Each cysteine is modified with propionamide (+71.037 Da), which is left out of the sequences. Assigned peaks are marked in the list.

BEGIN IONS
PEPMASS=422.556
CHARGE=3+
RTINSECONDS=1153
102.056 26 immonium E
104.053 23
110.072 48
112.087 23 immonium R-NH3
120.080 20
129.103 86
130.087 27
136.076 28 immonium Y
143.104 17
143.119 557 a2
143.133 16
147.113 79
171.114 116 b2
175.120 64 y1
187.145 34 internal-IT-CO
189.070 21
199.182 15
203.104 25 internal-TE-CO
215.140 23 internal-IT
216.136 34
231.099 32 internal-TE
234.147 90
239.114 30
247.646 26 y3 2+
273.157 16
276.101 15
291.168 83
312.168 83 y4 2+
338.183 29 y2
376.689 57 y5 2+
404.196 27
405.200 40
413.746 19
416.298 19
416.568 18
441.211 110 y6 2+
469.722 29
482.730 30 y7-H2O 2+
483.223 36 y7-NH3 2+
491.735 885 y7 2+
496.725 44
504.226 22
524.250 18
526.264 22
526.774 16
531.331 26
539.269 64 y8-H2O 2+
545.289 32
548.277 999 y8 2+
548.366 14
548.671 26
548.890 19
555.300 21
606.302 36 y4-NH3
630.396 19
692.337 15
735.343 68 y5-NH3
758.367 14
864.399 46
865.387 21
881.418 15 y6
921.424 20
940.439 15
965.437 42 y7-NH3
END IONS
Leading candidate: GLITEEERYR
Confidence: 99%
Modified residues: none
Molecular formula: C54H88N16O19
Theoretical neutral mass: 1264.6412 Da
Measured neutral mass: 1264.646 Da

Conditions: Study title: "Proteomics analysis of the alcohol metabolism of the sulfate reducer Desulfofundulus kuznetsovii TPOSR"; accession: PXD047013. Species of origin: Desulfofundulus sp. TPOSR. The sample: strain: TPOSR (DSM 110707); genome: GCF_011393055.1; material: cells; treatment: lactate (20 mM) as electron donor; time: mid-exponential phase. The proteins underwent trypsin digestion. The spectra come from Orbitrap Exploris 480, and fragmentation was by HCD.